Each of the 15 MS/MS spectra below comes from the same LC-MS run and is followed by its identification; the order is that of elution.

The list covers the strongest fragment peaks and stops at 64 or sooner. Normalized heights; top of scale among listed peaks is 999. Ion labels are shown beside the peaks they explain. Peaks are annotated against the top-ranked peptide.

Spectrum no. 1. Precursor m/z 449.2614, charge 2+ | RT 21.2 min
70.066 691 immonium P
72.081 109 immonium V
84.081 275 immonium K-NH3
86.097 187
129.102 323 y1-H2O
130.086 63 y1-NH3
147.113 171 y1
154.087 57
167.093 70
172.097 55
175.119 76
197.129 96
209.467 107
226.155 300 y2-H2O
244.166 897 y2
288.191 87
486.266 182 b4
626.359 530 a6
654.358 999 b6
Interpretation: RVETPAPK (0.90)
Elemental formula: C39H68N12O12
Calculated monoisotopic mass: 896.5080 Da
Precursor error: +0.3 ppm
Protein match: Dihydrolipoamide acetyltransferase component of pyruvate dehydrogenase complex (RAM_38890, A0A9R0UCW6)
Species: Amycolatopsis mediterranei

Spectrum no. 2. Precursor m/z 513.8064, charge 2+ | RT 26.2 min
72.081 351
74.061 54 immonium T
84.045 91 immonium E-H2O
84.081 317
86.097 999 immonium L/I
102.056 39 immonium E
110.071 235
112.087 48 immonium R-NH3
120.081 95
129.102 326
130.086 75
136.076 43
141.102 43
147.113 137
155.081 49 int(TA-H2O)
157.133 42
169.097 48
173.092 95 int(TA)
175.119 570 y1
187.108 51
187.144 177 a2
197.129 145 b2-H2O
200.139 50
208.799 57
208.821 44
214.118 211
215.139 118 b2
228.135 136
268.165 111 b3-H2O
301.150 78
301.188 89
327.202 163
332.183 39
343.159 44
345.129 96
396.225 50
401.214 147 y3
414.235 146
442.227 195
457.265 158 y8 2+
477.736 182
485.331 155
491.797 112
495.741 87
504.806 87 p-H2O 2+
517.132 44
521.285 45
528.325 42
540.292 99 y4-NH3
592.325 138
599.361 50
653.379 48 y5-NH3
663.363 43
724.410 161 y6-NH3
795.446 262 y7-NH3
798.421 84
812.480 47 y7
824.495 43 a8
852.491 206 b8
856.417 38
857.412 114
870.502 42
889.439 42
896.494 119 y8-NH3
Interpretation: ITAAIRPER (0.95)
Elemental formula: C44H79N15O13
Calculated monoisotopic mass: 1025.5982 Da
Precursor error: +0.1 ppm
Protein match: Ribonucleoside-diphosphate reductase (RAM_14635, A0A9R0U8C9)
Species: Amycolatopsis mediterranei

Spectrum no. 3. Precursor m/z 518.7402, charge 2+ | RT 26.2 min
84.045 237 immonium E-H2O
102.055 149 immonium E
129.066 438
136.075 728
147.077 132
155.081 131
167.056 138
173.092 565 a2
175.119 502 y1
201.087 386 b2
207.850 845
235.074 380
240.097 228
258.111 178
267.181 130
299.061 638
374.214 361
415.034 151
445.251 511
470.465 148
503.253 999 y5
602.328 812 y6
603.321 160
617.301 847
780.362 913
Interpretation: AESM[Oxidation]VGAAER (0.90)
Elemental formula: C40H69N13O17S
Calculated monoisotopic mass: 1035.4655 Da
Precursor error: +0.3 ppm
Protein match: M protein (RAM_35370, A0A9R0P3K4)
Species: Amycolatopsis mediterranei

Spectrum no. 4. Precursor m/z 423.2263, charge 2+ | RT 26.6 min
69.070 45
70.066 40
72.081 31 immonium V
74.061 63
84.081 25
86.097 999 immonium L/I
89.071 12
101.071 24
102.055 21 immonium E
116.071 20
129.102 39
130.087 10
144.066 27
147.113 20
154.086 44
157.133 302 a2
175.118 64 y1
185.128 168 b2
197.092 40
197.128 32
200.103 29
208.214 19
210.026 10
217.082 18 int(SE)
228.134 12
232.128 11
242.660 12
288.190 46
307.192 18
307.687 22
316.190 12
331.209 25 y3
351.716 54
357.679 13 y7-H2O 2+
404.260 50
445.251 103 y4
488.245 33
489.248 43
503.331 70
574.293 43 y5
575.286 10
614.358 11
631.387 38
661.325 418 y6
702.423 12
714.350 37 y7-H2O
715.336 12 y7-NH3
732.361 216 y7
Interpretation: IASENGVR (0.99)
Elemental formula: C34H60N12O13
Calculated monoisotopic mass: 844.4403 Da
Precursor error: -2.6 ppm
Protein match: NAD-dependent epimerase/dehydratase (RAM_42305, A0A9R0P5X8)
Species: Amycolatopsis mediterranei

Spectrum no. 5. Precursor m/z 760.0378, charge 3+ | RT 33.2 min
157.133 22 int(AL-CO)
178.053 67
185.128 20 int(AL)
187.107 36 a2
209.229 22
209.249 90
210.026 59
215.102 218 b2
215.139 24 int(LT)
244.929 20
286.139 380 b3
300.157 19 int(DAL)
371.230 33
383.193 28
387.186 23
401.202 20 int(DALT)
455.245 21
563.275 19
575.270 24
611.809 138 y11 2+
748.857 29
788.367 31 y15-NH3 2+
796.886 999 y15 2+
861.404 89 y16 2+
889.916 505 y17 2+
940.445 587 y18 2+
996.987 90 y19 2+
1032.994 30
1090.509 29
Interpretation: VDALTGEPSADEEEAPARPAPR (0.90)
Elemental formula: C95H152N28O37
Calculated monoisotopic mass: 2277.0873 Da
Precursor error: +1.9 ppm
Protein match: Mce-associated membrane protein (RAM_03125, A0A9R0NR56)
Species: Amycolatopsis mediterranei

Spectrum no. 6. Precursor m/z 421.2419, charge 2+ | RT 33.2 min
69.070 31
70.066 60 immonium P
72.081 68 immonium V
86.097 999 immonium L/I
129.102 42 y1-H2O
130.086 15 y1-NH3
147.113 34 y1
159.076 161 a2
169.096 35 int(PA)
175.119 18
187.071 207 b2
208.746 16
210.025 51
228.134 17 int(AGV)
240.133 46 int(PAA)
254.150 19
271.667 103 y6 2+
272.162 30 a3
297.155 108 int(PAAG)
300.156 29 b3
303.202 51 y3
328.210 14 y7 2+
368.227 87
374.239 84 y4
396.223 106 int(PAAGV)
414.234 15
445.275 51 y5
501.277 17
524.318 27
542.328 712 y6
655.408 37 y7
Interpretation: DAIPAAGVK (0.99)
Elemental formula: C37H64N10O12
Calculated monoisotopic mass: 840.4705 Da
Precursor error: -1.5 ppm
Protein match: Large ribosomal subunit protein uL14 (rplN, A0A9R0U635)
Species: Amycolatopsis mediterranei

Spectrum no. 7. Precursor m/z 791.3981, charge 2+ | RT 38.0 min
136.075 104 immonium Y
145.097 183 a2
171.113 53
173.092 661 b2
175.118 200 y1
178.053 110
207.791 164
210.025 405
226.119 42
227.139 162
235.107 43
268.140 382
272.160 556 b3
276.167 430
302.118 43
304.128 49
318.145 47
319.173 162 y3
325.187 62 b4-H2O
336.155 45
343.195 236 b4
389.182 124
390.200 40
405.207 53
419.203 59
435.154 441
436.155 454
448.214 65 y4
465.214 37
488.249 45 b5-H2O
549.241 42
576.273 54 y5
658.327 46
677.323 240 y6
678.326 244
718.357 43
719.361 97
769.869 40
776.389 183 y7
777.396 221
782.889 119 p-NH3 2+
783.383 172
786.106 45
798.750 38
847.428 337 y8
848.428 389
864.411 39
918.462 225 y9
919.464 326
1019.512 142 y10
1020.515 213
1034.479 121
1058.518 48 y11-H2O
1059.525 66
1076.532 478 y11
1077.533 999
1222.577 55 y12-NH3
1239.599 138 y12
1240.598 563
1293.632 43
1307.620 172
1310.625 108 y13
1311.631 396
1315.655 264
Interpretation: TAVAYGTAAVTQEGSR (0.99)
Elemental formula: C66H108N20O25
Calculated monoisotopic mass: 1580.7794 Da
Precursor error: +1.4 ppm
Protein match: 1-phosphofructokinase (RAM_22920, A0A9R0U9R6)
Species: Amycolatopsis mediterranei

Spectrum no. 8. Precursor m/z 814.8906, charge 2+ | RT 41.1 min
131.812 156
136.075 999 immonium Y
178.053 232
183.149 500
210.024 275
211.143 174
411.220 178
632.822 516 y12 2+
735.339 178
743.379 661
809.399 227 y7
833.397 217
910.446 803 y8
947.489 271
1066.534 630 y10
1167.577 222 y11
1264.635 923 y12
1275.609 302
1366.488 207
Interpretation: YSNPTGVTFSDDVVK (0.90)
Elemental formula: C72H109N17O26
Calculated monoisotopic mass: 1627.7730 Da
Precursor error: -3.9 ppm
Protein match: Aminotransferase (RAM_12395, A0A9R0NUL8)
Species: Amycolatopsis mediterranei

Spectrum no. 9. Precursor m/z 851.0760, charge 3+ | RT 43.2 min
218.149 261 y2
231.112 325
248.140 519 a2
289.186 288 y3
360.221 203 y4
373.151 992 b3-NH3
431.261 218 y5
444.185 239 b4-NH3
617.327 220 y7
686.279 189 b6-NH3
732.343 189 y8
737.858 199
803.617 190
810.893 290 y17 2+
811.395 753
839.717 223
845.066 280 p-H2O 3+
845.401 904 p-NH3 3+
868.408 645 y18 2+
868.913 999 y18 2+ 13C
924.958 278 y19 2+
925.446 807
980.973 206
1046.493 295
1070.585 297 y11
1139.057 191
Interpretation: QFNANQIDFGGSDSPIKDADAAAAK (0.90)
Elemental formula: C109H167N31O40
Calculated monoisotopic mass: 2550.1987 Da
Precursor error: +2.9 ppm
Protein match: Phosphate-binding protein (RAM_46195, A0A9R0P7J7)
Species: Amycolatopsis mediterranei

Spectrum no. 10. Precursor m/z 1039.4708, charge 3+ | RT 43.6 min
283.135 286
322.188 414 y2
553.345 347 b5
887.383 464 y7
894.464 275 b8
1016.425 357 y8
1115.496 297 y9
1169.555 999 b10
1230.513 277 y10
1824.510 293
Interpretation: VRPSLPDEQM[Oxidation]PYAEEQDVEGTEYDFR (0.90)
Elemental formula: C134H198N34O50S
Calculated monoisotopic mass: 3115.3717 Da
Precursor error: +6.1 ppm
Protein match: Aldose 1-epimerase (RAM_43300, A0A9R0P693)
Species: Amycolatopsis mediterranei

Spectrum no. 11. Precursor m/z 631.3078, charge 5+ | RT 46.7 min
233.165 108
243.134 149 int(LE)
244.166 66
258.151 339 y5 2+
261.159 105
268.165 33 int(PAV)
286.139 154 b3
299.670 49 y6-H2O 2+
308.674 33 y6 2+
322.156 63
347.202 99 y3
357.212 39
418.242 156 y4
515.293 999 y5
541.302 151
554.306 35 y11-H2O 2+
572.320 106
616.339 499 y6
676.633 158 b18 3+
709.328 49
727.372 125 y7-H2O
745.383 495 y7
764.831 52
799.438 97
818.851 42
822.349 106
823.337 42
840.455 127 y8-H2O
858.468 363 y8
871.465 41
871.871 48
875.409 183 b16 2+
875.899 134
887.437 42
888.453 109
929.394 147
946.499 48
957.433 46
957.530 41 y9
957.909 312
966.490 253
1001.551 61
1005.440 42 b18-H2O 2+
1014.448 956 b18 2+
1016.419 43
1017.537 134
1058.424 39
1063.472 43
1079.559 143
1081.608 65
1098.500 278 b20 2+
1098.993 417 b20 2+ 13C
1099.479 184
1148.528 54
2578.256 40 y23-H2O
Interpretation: LGDVDGLYHHHYGLGDYDPAVLETPAATR (0.90)
Elemental formula: C141H206N38O45
Calculated monoisotopic mass: 3151.4999 Da
Precursor error: +0.9 ppm
Protein match: Methyltransferase (RAM_16485, A0A9R0NWE2)
Species: Amycolatopsis mediterranei

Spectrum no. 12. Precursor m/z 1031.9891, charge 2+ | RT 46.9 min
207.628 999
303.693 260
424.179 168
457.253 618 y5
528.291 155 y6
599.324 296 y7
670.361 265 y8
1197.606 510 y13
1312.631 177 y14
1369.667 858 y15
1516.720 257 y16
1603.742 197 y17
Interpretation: TEGTASFGDGLDELAAAGPAGR (0.90)
Elemental formula: C86H135N25O34
Calculated monoisotopic mass: 2061.9603 Da
Precursor error: +1.6 ppm
Protein match: Short-chain dehydrogenase/reductase SDR (RAM_10280, A0A9R0NTZ2)
Species: Amycolatopsis mediterranei

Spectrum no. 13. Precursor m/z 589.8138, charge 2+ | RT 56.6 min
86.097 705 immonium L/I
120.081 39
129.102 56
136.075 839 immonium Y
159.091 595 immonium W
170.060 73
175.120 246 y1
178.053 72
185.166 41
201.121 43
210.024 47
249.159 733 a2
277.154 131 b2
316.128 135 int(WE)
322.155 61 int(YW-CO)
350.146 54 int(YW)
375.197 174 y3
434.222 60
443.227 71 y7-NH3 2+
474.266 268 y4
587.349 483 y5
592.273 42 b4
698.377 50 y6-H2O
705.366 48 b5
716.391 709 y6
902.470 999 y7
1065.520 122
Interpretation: LYWELVAER (0.99)
Elemental formula: C56H83N13O15
Calculated monoisotopic mass: 1177.6132 Da
Precursor error: -0.1 ppm
Protein match: Alpha-ketoglutarate decarboxylase (kgd, A0A9R0P5B5)
Species: Amycolatopsis mediterranei

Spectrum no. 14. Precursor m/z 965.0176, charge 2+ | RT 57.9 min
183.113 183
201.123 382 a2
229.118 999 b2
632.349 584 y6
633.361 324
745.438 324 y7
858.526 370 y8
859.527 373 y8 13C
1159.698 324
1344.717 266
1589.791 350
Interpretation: EVLDEGEWLLLGTDLVK (0.90)
Elemental formula: C88H141N19O29
Calculated monoisotopic mass: 1928.0143 Da
Precursor error: +3.3 ppm
Protein match: Histidine N-alpha-methyltransferase (egtD, A0A9R0UA68)
Species: Amycolatopsis mediterranei

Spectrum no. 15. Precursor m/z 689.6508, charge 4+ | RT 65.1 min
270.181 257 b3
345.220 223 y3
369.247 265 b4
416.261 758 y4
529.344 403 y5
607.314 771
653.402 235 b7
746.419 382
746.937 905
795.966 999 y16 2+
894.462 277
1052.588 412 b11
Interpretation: GVLVVNAPTSNIVSAAEHAVALLLAVAR (0.90)
Elemental formula: C123H211N35O36
Calculated monoisotopic mass: 2754.5756 Da
Precursor error: -0.5 ppm
Protein match: D-3-phosphoglycerate dehydrogenase (RAM_08605, A0A9R0U723)
Species: Amycolatopsis mediterranei

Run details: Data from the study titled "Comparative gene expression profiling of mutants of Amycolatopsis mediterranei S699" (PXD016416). Taxon: Amycolatopsis mediterranei S699. The sample: material: cells. Protease for the digest: trypsin. Spectrometer: Q Exactive.